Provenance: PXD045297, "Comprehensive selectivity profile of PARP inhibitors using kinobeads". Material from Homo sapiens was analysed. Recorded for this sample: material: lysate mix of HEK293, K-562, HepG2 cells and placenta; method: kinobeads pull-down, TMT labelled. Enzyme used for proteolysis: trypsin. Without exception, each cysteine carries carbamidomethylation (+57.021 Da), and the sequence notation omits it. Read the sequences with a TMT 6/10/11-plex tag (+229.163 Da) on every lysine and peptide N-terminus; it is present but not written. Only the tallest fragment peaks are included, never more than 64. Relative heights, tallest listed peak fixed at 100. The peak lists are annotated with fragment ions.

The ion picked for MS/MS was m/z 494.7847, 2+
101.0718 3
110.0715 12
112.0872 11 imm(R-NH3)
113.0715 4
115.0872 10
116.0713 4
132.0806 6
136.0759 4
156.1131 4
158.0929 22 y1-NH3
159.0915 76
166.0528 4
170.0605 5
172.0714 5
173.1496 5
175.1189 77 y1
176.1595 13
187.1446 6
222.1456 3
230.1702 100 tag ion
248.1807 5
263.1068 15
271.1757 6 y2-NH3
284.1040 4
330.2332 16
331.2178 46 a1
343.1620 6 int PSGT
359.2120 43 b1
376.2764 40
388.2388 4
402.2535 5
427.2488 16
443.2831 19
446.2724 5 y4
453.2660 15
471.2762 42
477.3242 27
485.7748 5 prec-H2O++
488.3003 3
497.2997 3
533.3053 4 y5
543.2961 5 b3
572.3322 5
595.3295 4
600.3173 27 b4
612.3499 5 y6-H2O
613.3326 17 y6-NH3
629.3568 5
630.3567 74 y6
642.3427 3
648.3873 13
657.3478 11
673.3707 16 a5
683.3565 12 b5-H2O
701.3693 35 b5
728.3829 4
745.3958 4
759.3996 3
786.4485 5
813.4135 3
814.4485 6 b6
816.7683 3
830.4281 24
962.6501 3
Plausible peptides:
  EPSGTLR | 99%
Theoretical neutral mass: 987.5552 Da
Precursor mass error: -0.4 ppm
Bond coverage: 6 of 6
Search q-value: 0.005
Protein match: Small ribosomal subunit protein mS22 (MRPS22, P82650)
Protein positions: 176-182
Precursor neutral mass: 987.555 Da
Order not fixed by the main ion series: none